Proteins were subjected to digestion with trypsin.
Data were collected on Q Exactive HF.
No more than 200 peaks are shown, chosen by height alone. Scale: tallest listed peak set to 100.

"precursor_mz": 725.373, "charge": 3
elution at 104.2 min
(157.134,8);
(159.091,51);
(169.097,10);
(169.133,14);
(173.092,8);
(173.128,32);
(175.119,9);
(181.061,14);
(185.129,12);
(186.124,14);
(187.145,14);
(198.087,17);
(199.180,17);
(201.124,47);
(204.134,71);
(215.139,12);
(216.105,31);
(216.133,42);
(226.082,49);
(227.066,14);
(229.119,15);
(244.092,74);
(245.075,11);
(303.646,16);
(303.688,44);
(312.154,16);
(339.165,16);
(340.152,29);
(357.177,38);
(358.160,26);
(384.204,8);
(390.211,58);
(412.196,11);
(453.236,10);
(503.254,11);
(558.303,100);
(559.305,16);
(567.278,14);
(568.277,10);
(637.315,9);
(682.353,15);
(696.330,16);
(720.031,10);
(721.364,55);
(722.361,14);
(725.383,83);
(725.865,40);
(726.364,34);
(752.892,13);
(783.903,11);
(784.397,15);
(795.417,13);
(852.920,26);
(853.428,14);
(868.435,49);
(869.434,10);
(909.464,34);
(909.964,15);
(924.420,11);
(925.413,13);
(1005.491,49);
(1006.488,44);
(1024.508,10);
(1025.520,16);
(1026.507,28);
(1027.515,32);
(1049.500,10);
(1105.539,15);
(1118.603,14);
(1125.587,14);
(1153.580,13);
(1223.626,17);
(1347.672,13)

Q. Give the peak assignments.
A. 204.134: y2 | 390.211: y3 | 558.303: y5 | 721.364: y6 | 868.435: y7 | 1005.491: y8 | 503.254: y8++ | 1347.672: y11 | 852.920: y14++ | 909.464: y15++ | 244.092: b2 | 357.177: b3 | 186.124: y2-H2O | 226.082: b2-H2O | 227.066: b2-NH3 | 339.165: b3-H2O | 340.152: b3-NH3 | 453.236: b4-NH3 | 567.278: b5-H2O | 925.413: b8-NH3 | 169.097: int. PA | 201.124: int. DI-CO | 229.119: int. DI | 245.075: int. DE | 358.160: int. LDE | 384.204: int. VHF | 412.196: int. PAWG | 159.091: imm. W | 559.305: y5 iso1 | 568.277: b5-H2O iso1 | 722.361: y6 iso1 | 853.428: y14++ iso1 | 869.434: y7 iso1 | 909.964: y15++ iso1 | 1006.488: y8 iso1

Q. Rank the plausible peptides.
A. QDILDEIDKVHFYPAWGK
Match confidence: very likely
Also possible: nothing close